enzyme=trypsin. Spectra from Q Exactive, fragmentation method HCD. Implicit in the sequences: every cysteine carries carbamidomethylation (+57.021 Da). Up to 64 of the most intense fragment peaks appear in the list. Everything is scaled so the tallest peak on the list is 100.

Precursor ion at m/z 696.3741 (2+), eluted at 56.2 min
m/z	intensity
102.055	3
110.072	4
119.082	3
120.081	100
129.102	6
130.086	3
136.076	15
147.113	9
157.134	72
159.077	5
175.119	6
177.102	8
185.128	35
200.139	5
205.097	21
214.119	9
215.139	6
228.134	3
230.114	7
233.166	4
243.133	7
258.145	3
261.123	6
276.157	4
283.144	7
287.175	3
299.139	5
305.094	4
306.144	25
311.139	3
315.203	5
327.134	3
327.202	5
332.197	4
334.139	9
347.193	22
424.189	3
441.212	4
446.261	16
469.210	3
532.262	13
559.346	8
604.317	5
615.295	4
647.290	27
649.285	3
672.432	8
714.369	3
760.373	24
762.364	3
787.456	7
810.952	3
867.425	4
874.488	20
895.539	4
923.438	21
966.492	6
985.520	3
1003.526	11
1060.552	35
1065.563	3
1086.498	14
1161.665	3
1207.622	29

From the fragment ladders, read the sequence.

With a charge of 2+, the precursor at m/z 696.3741 amounts to 1390.734 Da as a neutral molecule.

y series read C-terminus first; origin at water plus a proton (19.018):
y1 147.113: +128.095 = K
y2 276.157: +129.044 = E
y3 347.193: +71.036 = A
y4 446.261: +99.068 = V
y5 559.346: +113.085 = L/I
y6 672.432: +113.086 = L/I
y7 787.456: +115.024 = D
y8 874.488: +87.032 = S
y9 1003.526: +129.038 = E
y10 1060.552: +57.026 = G
y11 1207.622: +147.070 = F
MH+ minus the last y ion: 184.12 = a gap that could be A + L/I

b-ion ladder, read starting at the N-terminus, from a single proton (1.007):
b2 185.128: +184.121 = a gap that could be A + L/I
b3 332.197: +147.069 = F

Putting the steps together: <gap 184.121>FGESDLLVAEK. This is not a full sequence. Read L as L or I.

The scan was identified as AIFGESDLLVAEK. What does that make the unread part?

- AI: calculated 184.121, observed 184.121
Whole peptide: calculated 1390.734 Da, measured 1390.734.

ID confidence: 99%
Assignments:
- 147.113: y1+
- 276.157: y2+
- 347.193: y3+
- 446.261: y4+
- 559.346: y5+
- 672.432: y6+
- 787.456: y7+
- 874.488: y8+
- 1003.526: y9+
- 1060.552: y10+
- 1207.622: y11+
- 604.317: y11++
- 185.128: b2+
- 332.197: b3+
- 129.102: y1-H2O+
- 130.086: y1-NH3+
- 258.145: y2-H2O+
- 985.520: y9-H2O+
- 157.134: a2+
- 177.102: int(FG-CO)
- 205.097: int(FG)
- 334.139: int(FGE)
- 102.055: imm E
- 120.081: imm F